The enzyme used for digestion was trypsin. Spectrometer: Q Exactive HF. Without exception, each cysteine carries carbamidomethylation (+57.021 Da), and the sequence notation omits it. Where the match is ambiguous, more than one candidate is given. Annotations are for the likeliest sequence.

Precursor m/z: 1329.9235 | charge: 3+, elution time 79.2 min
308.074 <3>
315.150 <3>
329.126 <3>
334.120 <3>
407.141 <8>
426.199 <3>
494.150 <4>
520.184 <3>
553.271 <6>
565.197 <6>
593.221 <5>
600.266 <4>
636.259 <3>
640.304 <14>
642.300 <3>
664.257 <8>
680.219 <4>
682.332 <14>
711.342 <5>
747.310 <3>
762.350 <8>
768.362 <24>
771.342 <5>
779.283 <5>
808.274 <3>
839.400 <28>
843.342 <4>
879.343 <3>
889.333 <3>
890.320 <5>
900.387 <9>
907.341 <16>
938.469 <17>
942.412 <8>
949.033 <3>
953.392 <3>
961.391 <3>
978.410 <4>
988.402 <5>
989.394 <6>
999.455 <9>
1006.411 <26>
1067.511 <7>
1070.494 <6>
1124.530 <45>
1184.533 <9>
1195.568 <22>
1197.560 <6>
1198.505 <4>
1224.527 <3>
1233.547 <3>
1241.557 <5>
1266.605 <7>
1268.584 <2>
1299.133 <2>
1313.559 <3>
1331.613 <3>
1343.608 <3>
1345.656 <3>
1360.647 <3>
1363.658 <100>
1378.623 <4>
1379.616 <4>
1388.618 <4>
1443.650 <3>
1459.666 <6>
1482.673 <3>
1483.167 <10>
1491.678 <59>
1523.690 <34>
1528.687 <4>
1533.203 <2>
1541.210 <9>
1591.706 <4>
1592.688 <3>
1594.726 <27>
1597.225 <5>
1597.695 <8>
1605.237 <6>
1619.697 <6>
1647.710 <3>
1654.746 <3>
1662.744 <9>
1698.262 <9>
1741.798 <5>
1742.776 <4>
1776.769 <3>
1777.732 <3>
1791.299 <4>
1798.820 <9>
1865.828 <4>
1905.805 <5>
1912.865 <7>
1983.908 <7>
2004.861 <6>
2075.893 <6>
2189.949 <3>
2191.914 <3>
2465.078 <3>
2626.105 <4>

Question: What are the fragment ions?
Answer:
553.271	y5
640.304	y6
711.342	y7
768.362	y8
839.400	y9
938.469	y10
1067.511	y11
1124.530	y12
1195.568	y13
1266.605	y14
1363.658	y15
682.332	y15(2+)
1523.690	y16
762.350	y16(2+)
1594.726	y17
1741.798	y18
1798.820	y19
1912.865	y20
1983.908	y21
1378.623	y27(2+)
1491.678	y29(2+)
1541.210	y30(2+)
1605.237	y31(2+)
1662.744	y32(2+)
1698.262	y33(2+)
1791.299	y34(2+)
407.141	b3
593.221	b4
664.257	b5
779.283	b6
907.341	b7
1006.411	b8
1647.710	b13
1905.805	b15
953.392	b15(2+)
2004.861	b16
2075.893	b17
2189.949	b18
2465.078	b21
1345.656	y15-H2O
1482.673	y29-H2O(2+)
1483.167	y29-NH3(2+)
843.342	b7-CH4SO
889.333	b7-H2O
890.320	b7-NH3
942.412	b8-CH4SO
988.402	b8-H2O
1224.527	b21-NH3(2+)
636.259	a5
879.343	a7
978.410	a8
308.074	internal CM[Oxidation]
329.126	internal ACP
334.120	internal M[Oxidation]W
426.199	internal PAAGE
494.150	internal CM[Oxidation]W
520.184	internal M[Oxidation]WAD
642.300	internal PECRV
771.342	internal PECRVE

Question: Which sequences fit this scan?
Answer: {"VCM[Oxidation]WADQVPECRVEEVANGFACPAAGEVAGASGSFSR": 0.99}

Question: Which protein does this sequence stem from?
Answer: Chitin-binding type-2 domain-containing protein (A0A7M7QKG8), residues 143 to 179; the same sequence is also encoded elsewhere (other genes: 1).

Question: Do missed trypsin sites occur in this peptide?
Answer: The sequence shows 1: after R12.